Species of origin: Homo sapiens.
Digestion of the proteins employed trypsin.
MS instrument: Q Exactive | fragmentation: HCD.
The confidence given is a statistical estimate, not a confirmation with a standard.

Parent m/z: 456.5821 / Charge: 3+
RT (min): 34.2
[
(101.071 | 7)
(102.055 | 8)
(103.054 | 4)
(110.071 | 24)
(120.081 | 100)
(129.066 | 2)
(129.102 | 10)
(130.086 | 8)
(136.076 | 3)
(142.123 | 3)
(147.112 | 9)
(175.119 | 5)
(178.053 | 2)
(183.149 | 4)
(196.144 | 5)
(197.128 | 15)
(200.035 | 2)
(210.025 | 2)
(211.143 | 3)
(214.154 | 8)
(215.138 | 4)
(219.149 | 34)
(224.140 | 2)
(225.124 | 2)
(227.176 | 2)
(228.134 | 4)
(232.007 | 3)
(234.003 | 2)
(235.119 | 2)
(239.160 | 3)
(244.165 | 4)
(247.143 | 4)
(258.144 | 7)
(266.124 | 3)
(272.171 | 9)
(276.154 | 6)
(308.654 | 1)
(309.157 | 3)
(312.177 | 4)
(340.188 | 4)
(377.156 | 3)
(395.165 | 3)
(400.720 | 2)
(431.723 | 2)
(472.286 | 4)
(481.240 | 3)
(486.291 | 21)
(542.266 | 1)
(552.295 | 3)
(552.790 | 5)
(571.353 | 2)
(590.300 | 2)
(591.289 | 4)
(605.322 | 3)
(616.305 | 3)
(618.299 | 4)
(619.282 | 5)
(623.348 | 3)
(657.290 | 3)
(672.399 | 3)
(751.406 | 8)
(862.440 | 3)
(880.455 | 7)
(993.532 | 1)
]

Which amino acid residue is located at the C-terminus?
It is lysine (K).

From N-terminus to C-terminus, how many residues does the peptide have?
It contains 12 residues.

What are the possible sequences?
FVQLEGAHPLEK
Match confidence: 99%

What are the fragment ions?
101.071 -> imm Q; 102.055 -> imm E; 110.071 -> imm H; 120.081 -> imm F; 129.066 -> internal GA; 129.102 -> y1-H2O; 130.086 -> y1-NH3; 147.112 -> y1; 183.149 -> internal PL-CO; 211.143 -> internal PL; 219.149 -> a2; 228.134 -> internal VQ; 235.119 -> internal HP; 247.143 -> b2; 258.144 -> y2-H2O; 266.124 -> internal GAH; 276.154 -> y2; 312.177 -> y5++; 340.188 -> internal PLE; 395.165 -> internal EGAH; 431.723 -> y8-H2O++; 486.291 -> y4; 552.295 -> y10-H2O++; 552.790 -> y10-NH3++; 623.348 -> y5; 751.406 -> y7; 862.440 -> y8-H2O; 880.455 -> y8; 993.532 -> y9

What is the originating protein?
Nucleolar complex protein 4 homolog (NOC4L, Q9BVI4), residues 125 to 136.

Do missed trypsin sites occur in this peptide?
None were missed.

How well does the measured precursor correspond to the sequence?
The theoretical value, m/z 456.5821, yields a relative error of 0.0 ppm.